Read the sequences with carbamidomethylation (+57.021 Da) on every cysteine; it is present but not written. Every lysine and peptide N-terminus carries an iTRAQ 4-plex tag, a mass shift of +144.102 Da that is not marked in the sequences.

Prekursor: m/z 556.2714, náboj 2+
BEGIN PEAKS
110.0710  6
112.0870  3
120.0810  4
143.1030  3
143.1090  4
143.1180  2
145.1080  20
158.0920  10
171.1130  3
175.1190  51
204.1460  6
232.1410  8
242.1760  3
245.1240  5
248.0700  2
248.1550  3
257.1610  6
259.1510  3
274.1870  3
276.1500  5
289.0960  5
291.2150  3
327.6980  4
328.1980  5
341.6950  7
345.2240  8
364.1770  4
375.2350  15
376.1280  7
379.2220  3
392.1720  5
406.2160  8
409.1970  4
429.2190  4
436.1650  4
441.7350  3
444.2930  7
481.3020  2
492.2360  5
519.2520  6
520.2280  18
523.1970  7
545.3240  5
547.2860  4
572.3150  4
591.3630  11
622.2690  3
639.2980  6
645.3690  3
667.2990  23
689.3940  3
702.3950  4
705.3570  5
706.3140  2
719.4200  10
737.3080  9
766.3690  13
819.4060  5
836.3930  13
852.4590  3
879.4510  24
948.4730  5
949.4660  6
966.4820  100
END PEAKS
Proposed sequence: MMNTDLSR
Match probability: 99%
Modified residues: only the fixed ones
Chemical formula: C41[13C]3H78N13[15N]O15S2
Monoisotopic mass: 1110.5283 Da
Explained intensity: 25%
Measured neutral mass: 1110.528 Da
Assignments: y1 175.12, y3 375.24, y6 705.36, y7 836.39, b1 276.15, b5 737.31, y1-NH3 158.09, y2-NH3 245.12, a1 248.16, imm R-NH3 112.09, tag ion 145.11

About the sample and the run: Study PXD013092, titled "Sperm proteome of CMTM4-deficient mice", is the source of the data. Sample source (organism): Mus musculus. Conditions of this sample: material: sperm; itraq mix: Cmtm4 knockout and wild type. The peptides come from proteins digested with trypsin. The instrument was Q Exactive.